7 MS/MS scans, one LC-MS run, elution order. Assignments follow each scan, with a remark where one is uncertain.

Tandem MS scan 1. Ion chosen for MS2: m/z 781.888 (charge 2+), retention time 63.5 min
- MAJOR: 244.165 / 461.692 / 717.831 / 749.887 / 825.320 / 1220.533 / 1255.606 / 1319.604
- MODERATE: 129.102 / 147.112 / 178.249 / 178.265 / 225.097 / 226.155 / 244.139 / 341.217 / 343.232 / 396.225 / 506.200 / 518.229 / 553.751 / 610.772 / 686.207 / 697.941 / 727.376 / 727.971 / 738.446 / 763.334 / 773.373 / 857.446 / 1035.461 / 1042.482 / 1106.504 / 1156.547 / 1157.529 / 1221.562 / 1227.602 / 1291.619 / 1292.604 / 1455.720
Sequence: RSM[Oxidation]DGM[Dioxidation]VPIANVPK
Match confidence: 90%
Competing matches: -
Elemental formula: C64H111N19O22S2; Intensity explained: 66%; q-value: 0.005
Interpreted peaks: 129.102 (y1-H2O), 147.112 (y1), 226.155 (y2-H2O), 244.139 (b2), 244.165 (y2), 343.232 (y3), 396.225 (internal-PIAN), 461.692 (b8^2), 506.200 (b4), 518.229 (b9^2), 553.751 (b10^2), 610.772 (b11^2), 738.446 (y7), 749.887 (precursor-CH4SO^2), 773.373 (precursor-NH3^2), 825.320 (b7), 1035.461 (b9), 1106.504 (b10), 1220.533 (b11), 1255.606 (b12-CH4SO), 1319.604 (b12)

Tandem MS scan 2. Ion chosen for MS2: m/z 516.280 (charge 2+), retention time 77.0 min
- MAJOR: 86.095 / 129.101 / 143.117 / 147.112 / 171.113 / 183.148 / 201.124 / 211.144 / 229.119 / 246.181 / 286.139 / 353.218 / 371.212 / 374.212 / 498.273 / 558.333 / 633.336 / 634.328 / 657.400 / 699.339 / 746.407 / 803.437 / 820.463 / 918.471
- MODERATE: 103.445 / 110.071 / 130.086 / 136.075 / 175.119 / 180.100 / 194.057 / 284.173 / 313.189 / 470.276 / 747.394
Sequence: LDGIYVSHK
Match confidence: 99%
Competing matches: -
Elemental formula: C47H74N12O14; Intensity explained: 53%; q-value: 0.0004
Interpreted peaks: 86.095 (L/I immonium), 110.071 (H immonium), 129.101 (y1-H2O), 130.086 (y1-NH3), 136.075 (Y immonium), 143.117 (internal-GI-CO), 147.112 (y1), 171.113 (internal-GI), 201.124 (a2), 229.119 (b2), 284.173 (y2), 286.139 (b3), 470.276 (y4), 633.336 (y5), 746.407 (y6), 803.437 (y7), 918.471 (y8)

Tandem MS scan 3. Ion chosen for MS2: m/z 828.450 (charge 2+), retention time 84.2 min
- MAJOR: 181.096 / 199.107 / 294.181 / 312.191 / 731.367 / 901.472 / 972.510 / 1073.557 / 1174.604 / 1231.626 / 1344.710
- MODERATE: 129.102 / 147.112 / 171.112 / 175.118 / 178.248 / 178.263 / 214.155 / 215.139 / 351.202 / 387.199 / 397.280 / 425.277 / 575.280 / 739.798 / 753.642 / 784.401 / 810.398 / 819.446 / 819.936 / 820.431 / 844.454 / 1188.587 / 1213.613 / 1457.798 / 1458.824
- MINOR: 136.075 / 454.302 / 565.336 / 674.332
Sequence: PTLIGTTAGLGVSTPDR
Match confidence: 99%
Competing matches: -
Elemental formula: C71H122N20O25; Intensity explained: 85%; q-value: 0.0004
Interpreted peaks: 171.112 (a2), 175.118 (y1), 181.096 (b2-H2O), 199.107 (b2), 215.139 (internal-TL), 294.181 (b3-H2O), 312.191 (b3), 387.199 (y3), 397.280 (a4), 425.277 (b4), 565.336 (b6-H2O), 575.280 (y5), 731.367 (y7), 819.446 (precursor-H2O^2), 819.936 (precursor-NH3^2), 820.431 (precursor-NH3^2 iso1), 844.454 (y8), 901.472 (y9), 972.510 (y10), 1073.557 (y11), 1174.604 (y12), 1213.613 (y13-H2O), 1231.626 (y13), 1344.710 (y14), 1457.798 (y15)

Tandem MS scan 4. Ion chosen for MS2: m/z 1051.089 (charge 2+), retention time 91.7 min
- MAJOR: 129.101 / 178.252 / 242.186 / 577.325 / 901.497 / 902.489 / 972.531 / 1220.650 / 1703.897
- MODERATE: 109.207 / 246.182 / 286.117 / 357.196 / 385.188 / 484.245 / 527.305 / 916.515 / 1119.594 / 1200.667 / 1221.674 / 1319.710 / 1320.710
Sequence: GVIKPGMVVTFAPAGVTTEVK
Match confidence: 90%
Competing matches: -
Elemental formula: C96H161N23O27S; Intensity explained: 79%; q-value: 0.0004
Interpreted peaks: 129.101 (a2), 242.186 (a3), 246.182 (y2), 385.188 (internal-PGMV), 577.325 (y5), 901.497 (y9), 916.515 (y18^2), 972.531 (y10), 1119.594 (y11), 1200.667 (b12), 1220.650 (y12), 1319.710 (y13), 1320.710 (y13 iso1), 1703.897 (y17)

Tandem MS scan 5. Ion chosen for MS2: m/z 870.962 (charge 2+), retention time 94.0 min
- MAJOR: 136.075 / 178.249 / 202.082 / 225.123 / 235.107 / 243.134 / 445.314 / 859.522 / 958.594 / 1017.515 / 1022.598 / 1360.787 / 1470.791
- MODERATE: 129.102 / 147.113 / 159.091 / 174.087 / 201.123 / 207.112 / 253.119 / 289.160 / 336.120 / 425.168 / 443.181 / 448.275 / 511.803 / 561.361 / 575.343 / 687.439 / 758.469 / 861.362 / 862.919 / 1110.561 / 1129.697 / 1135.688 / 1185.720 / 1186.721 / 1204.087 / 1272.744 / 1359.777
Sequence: YAM[Oxidation]SSGGLVTALEGLKK
Match confidence: 99%
Competing matches: -
Elemental formula: C76H129N19O25S; Intensity explained: 43%; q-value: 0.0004
Interpreted peaks: 129.102 (y1-H2O), 136.075 (Y immonium), 147.113 (y1), 202.082 (internal-SGG), 207.112 (a2), 235.107 (b2), 445.314 (y4), 687.439 (y6), 758.469 (y7), 859.522 (y8), 958.594 (y9), 1185.720 (y12), 1186.721 (y12 iso1), 1272.744 (y13), 1359.777 (y14), 1360.787 (y14 iso1)

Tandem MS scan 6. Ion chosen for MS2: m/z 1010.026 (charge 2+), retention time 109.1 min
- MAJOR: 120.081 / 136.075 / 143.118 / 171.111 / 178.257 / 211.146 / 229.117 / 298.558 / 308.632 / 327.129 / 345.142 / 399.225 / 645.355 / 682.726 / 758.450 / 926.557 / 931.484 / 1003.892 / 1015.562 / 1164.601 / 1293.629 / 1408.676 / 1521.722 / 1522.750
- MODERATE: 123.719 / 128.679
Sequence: GILDVIDEYNELNSGVRI
Match confidence: 90%
Competing matches: -
Elemental formula: C88H143N23O31; Intensity explained: 37%; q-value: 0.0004
Interpreted peaks: 136.075 (Y immonium), 143.118 (a2), 171.111 (b2), 399.225 (b4), 645.355 (y6), 758.450 (y7), 1164.601 (y10), 1293.629 (y11), 1408.676 (y12)

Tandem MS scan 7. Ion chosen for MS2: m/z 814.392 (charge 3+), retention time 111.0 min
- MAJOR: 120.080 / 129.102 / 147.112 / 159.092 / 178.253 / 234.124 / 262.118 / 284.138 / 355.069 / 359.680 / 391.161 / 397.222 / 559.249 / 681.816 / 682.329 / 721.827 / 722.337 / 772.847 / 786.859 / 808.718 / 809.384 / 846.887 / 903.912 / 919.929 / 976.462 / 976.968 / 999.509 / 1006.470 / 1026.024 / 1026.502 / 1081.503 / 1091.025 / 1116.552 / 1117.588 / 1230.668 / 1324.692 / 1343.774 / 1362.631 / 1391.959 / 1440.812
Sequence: NFEVLFLTDPIDEYAFTQLK plus a calcium ion in place of two protons (+37.947 Da), site not determined
Match confidence: 40%
Competing matches: -
Interpreted peaks: 120.080 (F immonium), 129.102 (y1-H2O), 147.112 (y1), 234.124 (a2), 262.118 (b2), 391.161 (b3), 681.816 (y11^2), 808.718 (precursor-NH3^3), 919.929 (y15^2), 976.462 (y16^2), 976.968 (y16^2 iso1), 999.509 (y8), 1362.631 (y11)

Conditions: Yeast (Saccharomyces cerevisiae) strains expressing HA-tagged Tom40 or a Tom40-18 variant were compared with a pdr5-deletion strain carrying the empty p426-ADH vector, four replicates each. The design likely probes proteins associated with the mitochondrial outer membrane translocase Tom40. Conditions of this sample: organism: Saccharomyces cerevisiae. The protease used was trypsin. Fragmentation | HCD.